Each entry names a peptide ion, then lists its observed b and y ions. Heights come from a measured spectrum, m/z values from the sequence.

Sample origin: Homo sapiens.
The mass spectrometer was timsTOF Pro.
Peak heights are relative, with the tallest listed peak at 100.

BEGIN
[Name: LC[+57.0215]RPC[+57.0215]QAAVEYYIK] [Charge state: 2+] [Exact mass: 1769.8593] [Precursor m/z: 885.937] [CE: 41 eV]
mz | Intensity | ion
260.197 | 58.64 | y2
274.122 | 61.33 | b2
423.260 | 42.68 | y3
586.324 | 30.66 | y4
815.365 | 61.33 | b6
885.472 | 100.00 | y7
886.402 | 33.33 | b7
1185.550 | 13.33 | b10
END

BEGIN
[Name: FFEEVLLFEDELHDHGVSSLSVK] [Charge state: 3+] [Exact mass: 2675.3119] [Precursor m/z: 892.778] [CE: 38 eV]
mz | Intensity | ion
295.144 | 100.00 | b2
333.213 | 38.60 | y3
360.219 | 5.85 | y7++
424.187 | 56.74 | b3
457.259 | 23.97 | y9++
514.772 | 43.85 | y10++
533.329 | 12.87 | y5
553.229 | 28.08 | b4
583.302 | 43.29 | y11++
620.361 | 17.54 | y6
639.844 | 21.06 | y12++
652.298 | 43.85 | b5
704.365 | 26.90 | y13++
719.430 | 6.43 | y7
761.878 | 21.06 | y14++
765.382 | 26.90 | b6
776.451 | 24.56 | y8
826.400 | 54.39 | y15++
878.466 | 26.90 | b7
899.934 | 90.04 | y16++
913.510 | 30.42 | y9
950.941 | 15.78 | b15++
956.476 | 57.32 | y17++
1013.018 | 57.91 | y18++
1025.534 | 36.25 | b8
1028.537 | 19.30 | y10
1062.552 | 39.18 | y19++
1127.073 | 33.33 | y20++
1191.595 | 44.43 | y21++
1216.076 | 13.45 | b21++
1265.129 | 38.01 | y22++
1265.610 | 13.45 | b22++
END

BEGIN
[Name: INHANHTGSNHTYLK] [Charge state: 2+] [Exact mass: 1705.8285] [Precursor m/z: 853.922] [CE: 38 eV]
mz | Intensity | ion
365.193 | 100.00 | b3
423.260 | 47.92 | y3
524.308 | 50.00 | y4
661.367 | 72.90 | y5
687.332 | 20.84 | b6
788.380 | 20.84 | b7
845.401 | 68.75 | b8
1157.570 | 20.84 | y10
END

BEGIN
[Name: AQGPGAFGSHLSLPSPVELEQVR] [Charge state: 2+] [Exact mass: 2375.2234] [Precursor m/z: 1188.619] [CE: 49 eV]
mz | Intensity | ion
402.246 | 42.70 | y3
411.199 | 48.32 | b5
482.236 | 12.36 | b6
531.289 | 11.24 | y4
629.304 | 100.00 | b7
644.373 | 53.96 | y5
773.358 | 11.24 | b9
910.417 | 12.36 | b10
1023.501 | 62.94 | b11
1110.533 | 11.24 | b12
1153.621 | 57.32 | y10
1223.617 | 11.24 | b13
END

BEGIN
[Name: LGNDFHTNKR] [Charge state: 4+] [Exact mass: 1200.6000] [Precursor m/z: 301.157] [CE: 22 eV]
mz | Intensity | ion
259.656 | 43.85 | y4++
303.214 | 28.88 | y2
328.185 | 34.77 | y5++
417.257 | 28.88 | y3
459.233 | 19.79 | y7++
514.251 | 5.35 | b9++
518.305 | 100.00 | y4
655.363 | 23.54 | y5
802.432 | 18.71 | y6
END

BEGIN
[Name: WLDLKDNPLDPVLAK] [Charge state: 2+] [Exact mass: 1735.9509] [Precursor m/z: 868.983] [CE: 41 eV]
mz | Intensity | ion
218.150 | 18.15 | y2
300.171 | 22.16 | b2
331.234 | 25.54 | y3
415.198 | 35.38 | b3
430.302 | 23.07 | y4
527.355 | 100.00 | y5
528.282 | 24.61 | b4
642.382 | 31.40 | y6
656.377 | 16.92 | b5
755.466 | 17.85 | y7
771.404 | 6.77 | b6
852.519 | 31.40 | y8
885.446 | 17.85 | b7
966.562 | 22.16 | y9
1081.589 | 20.92 | y10
1095.583 | 7.07 | b9
1209.684 | 12.00 | y11
1210.610 | 21.85 | b10
1307.663 | 3.38 | b11
1406.731 | 3.38 | b12
1437.795 | 11.38 | y13
1590.853 | 8.00 | b14
END

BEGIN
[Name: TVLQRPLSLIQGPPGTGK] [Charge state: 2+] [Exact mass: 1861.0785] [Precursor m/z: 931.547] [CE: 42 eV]
mz | Intensity | ion
442.266 | 8.97 | b4
459.256 | 42.07 | y5
556.309 | 50.34 | y6
598.367 | 51.71 | b5
613.330 | 100.00 | y7
741.389 | 6.90 | y8
808.504 | 7.59 | b7
854.473 | 22.75 | y9
895.536 | 6.90 | b8
1008.620 | 19.31 | b9
1121.704 | 22.07 | b10
1249.763 | 29.66 | b11
1264.726 | 28.27 | y13
END